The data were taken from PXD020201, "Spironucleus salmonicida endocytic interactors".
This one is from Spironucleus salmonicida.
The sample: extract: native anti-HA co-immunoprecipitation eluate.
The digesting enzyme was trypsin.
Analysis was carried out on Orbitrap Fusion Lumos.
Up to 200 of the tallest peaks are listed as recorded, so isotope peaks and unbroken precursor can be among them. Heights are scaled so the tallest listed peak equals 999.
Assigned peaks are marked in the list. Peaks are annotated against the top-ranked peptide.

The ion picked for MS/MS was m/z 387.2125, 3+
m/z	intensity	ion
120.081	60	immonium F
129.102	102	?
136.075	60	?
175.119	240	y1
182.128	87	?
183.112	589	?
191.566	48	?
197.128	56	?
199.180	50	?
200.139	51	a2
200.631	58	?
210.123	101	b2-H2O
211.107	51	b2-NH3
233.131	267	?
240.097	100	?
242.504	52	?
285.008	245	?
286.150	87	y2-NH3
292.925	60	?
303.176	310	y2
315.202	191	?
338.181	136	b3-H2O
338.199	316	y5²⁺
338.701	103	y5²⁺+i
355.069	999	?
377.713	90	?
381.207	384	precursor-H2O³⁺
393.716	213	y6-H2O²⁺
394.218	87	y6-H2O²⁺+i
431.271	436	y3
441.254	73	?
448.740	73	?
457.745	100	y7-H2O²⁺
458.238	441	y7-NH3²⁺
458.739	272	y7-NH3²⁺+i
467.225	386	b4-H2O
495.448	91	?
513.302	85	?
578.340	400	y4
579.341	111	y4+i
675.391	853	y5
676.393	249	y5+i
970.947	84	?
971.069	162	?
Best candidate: QVQEPFKQR
Assignment confidence: 99%
Mods: none
Calculated mass: 1158.6146 Da
Explained intensity: 60%
Bonds covered: 5 of 8
From protein: Annexin (SS50377_10477, V6LZS9)
Taxon: Spironucleus salmonicida
Precursor neutral mass: 1158.616 Da